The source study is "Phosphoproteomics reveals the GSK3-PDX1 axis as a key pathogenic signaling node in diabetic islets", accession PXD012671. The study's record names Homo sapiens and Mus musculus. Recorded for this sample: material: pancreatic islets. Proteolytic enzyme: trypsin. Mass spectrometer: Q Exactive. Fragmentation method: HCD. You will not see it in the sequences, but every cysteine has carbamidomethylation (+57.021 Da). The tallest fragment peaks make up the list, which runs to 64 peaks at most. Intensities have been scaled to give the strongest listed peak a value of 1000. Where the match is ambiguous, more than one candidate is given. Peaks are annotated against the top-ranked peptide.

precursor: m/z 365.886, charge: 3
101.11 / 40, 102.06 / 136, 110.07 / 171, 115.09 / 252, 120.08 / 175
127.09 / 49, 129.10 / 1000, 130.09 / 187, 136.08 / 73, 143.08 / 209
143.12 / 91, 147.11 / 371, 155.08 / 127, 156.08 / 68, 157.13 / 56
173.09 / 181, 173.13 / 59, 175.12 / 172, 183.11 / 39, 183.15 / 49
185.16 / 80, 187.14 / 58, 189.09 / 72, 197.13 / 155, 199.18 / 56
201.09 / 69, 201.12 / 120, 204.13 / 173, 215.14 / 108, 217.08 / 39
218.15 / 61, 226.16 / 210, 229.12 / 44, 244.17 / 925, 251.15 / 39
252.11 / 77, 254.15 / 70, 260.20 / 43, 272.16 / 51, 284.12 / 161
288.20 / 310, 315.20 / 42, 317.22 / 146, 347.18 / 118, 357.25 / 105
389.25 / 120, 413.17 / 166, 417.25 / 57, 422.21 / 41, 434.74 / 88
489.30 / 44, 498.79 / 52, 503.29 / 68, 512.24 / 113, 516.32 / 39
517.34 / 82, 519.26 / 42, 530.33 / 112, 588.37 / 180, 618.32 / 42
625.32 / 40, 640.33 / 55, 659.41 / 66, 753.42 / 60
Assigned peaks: imm K at 101.11, imm E at 102.06, y(1)-H2O+ at 129.10, y(1)-NH3+ at 130.09, y(1)+ at 147.11, b(4)-NH3++ at 183.11, y(2)-H2O+ at 226.16, y(2)+ at 244.17, internal PGE at 284.12, y(3)+ at 357.25, internal PGEE at 413.17, y(8)++ at 434.74, y(9)++ at 498.79, internal PGEEV at 512.24, internal PGEEVI at 625.32, b(6)+ at 640.33, y(7)-H2O+ at 753.42
Plausible peptides:
- VKPGEEVIPK 0.99
PTMs: none
Bonds covered: 6 of 9
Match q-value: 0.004
Observed mass: 1094.636 Da
Termini: one end was not made by the enzyme
Residues the ladder does not order: P3-E6